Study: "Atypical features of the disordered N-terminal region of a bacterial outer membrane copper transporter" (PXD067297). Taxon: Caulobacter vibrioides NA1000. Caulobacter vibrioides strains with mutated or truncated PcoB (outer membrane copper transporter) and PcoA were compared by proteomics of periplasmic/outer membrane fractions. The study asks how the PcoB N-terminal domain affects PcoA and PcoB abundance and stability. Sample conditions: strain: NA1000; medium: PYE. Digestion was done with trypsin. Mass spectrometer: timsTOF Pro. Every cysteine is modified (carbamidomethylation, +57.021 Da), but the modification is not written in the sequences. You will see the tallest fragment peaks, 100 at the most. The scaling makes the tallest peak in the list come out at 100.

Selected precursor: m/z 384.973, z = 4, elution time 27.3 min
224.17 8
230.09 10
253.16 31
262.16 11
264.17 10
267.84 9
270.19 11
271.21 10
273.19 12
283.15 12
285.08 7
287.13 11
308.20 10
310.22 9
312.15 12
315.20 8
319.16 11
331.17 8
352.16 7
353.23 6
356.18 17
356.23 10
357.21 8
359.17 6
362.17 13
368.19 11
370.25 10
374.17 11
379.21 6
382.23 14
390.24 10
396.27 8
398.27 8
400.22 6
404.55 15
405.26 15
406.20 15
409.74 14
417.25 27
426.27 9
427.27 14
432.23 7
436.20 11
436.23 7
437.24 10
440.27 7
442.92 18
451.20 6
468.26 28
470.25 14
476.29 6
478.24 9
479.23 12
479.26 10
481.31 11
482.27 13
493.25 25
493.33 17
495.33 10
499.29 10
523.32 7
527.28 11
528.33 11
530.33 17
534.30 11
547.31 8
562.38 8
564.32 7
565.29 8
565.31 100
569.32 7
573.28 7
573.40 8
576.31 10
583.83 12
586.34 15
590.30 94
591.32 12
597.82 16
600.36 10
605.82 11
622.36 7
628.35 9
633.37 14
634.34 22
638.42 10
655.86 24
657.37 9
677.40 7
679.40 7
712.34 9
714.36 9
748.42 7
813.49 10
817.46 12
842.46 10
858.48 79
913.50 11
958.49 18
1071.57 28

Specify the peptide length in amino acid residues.
Residues: 14.

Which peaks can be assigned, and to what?
379.21 [y3] | 436.23 [y4] | 493.25 [y5] | 590.30 [y6] | 1071.57 [y10] | 442.92 [y12³⁺] | 310.22 [b3] | 573.28 [y6-NH3] | 842.46 [y8-NH3] | 527.28 [y10-H2O²⁺] | 605.82 [y11-NH3²⁺]

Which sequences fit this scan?
* LPVRPDLRPGGFGR - very strong, 99%

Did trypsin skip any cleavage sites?
Zero.

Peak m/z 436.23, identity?
The ion observed at m/z 436.23 is y4. It represents the last 4 residues (GFGR), charge 1+.

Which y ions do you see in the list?
y3, y4, y5, y6, y10 and y12.